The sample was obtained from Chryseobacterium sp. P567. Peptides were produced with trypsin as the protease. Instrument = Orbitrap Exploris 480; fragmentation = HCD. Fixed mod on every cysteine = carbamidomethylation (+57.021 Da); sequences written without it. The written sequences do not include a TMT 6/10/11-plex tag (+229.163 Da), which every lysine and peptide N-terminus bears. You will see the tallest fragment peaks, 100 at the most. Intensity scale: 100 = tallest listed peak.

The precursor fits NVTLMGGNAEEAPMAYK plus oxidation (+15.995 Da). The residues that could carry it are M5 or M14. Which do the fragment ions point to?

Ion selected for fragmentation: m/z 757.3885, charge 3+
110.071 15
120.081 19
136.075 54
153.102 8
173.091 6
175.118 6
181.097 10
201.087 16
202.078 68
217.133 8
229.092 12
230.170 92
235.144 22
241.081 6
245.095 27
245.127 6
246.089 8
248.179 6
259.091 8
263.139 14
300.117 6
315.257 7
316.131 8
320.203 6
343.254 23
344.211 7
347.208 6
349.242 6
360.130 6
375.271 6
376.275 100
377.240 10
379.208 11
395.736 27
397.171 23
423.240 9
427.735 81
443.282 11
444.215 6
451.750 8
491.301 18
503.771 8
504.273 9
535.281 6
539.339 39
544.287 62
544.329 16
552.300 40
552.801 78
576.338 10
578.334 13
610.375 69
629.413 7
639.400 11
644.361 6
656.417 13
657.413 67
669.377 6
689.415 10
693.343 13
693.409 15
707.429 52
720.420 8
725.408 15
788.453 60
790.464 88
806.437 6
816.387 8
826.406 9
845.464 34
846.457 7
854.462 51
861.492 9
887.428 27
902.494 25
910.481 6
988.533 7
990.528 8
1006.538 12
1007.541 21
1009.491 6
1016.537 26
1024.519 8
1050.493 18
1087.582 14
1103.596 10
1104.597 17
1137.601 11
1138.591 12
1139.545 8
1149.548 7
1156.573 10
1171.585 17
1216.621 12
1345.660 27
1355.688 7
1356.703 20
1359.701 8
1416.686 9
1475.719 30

The evidence from y5^2 at 427.735, b5 at 788.453 and y5 at 854.462 fits M14 and not M5. Localized to M14: NVTLMGGNAEEAPM(ox)AYK.

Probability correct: 99%
Peaks accounted for: 136.075 Imm-Y | 229.092 int(GGN) | 230.170 whole tag | 246.089 int(MGG) | 316.131 int(APM(ox)) | 344.211 b1 | 347.208 y4-CH4SO^2 | 360.130 int(MGGN) | 376.275 y1 | 379.208 y4^2 | 395.736 y5-CH4SO^2 | 427.735 y5^2 | 443.282 b2 | 539.339 y2 | 544.329 b3 | 610.375 y3 | 629.413 a4 | 639.400 b4-H2O | 657.413 b4 | 693.409 y4-CH4SO | 788.453 b5 | 790.464 y5-CH4SO | 854.462 y5 | 902.494 b7 | 1016.537 b8 | 1087.582 b9 | 1216.621 b10 | 1345.660 b11 | 1416.686 b12